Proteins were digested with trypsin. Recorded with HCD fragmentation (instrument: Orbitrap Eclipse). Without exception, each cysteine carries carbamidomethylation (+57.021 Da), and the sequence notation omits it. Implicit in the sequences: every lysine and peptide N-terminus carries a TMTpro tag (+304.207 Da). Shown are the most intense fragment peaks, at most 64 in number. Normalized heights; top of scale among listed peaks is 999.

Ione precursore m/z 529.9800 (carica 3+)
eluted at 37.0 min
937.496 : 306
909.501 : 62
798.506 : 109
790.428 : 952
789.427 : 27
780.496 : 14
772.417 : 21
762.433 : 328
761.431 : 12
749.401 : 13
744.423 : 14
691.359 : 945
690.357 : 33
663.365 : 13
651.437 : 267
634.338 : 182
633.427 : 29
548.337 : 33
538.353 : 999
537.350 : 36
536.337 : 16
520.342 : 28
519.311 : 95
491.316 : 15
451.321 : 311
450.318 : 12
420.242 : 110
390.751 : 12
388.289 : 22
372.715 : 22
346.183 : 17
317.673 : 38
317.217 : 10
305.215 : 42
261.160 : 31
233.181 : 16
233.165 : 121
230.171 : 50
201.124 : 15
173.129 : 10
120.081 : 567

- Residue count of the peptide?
  Number of residues: 9.

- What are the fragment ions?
  451.32	y1
538.35	y2
651.44	y3
798.51	y4
420.24	b1
519.31	b2
634.34	b3
691.36	b4
790.43	b5
937.50	b6
520.34	y2-H2O
633.43	y3-H2O
317.22	y3-H2O 2+
780.50	y4-H2O
390.75	y4-H2O 2+
772.42	b5-H2O
491.32	a2
663.37	a4
762.43	a5
909.50	a6
173.13	int(LS-CO)
201.12	int(LS)
233.17	int(FL-CO)
261.16	int(FL)
120.08	immonium F
305.22	whole tag

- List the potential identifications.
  {"DVDGVFLSK": 0.99}

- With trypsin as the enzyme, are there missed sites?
  No site was missed.

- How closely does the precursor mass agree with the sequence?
  Compared with the calculated m/z (529.9794), the error amounts to +1.0 ppm.

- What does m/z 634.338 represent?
  It is b3 at m/z 634.338: the first 3 residues (DVD), charge 1+.

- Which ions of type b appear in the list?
  b1, b2, b3, b4, b5 and b6.